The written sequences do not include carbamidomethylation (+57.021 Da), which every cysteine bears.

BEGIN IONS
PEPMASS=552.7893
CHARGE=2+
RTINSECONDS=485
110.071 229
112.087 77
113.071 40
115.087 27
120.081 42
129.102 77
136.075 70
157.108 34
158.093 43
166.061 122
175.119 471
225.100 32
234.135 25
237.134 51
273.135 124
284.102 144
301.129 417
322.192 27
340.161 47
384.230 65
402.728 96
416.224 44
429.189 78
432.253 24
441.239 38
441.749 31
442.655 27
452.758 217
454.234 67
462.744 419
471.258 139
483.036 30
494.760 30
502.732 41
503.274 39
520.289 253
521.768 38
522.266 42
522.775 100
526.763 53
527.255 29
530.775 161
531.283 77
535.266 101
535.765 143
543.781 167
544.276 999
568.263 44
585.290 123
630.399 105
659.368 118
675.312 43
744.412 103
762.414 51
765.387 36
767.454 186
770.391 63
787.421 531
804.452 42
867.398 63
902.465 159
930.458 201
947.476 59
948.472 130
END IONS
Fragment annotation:
immonium H: 110.071
immonium R-NH3: 112.087
immonium F: 120.081
immonium Y: 136.075
y1-H2O+: 157.108
y1-NH3+: 158.093
y1+: 175.119
a2+: 273.135
b2+: 301.129
y2+: 322.192
y6++: 402.728
b3+: 429.189
y7-NH3++: 462.744
y7++: 471.258
y4+: 520.289
p-H2O++: 543.781
p-NH3++: 544.276
b4-NH3+: 568.263
b4+: 585.290
y5-NH3+: 659.368
b6-H2O+: 765.387
y6-NH3+: 787.421
y6+: 804.452
a7+: 902.465
b7+: 930.458
Possible identities:
1. YHQRPTFR [0.99]
Modifications: none; Elemental formula: C50H73N17O12; Backbone bonds with an ion: 6 of 7; Source protein: Filamin-B (Flnb, Q80X90); Taxon: Mus musculus; Measured neutral mass: 1103.564 Da; Order not fixed by the main ion series: P5-T6

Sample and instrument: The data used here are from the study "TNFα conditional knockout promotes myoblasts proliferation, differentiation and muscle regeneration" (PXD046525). Derived from Mus musculus. Sample details: material: primary myoblasts; genotype: floxed control (Tnf flox); time: 2 days differentiation; extract: nuclear protein fraction. Digestion protease: trypsin. Acquired on Orbitrap Exploris 480 with HCD.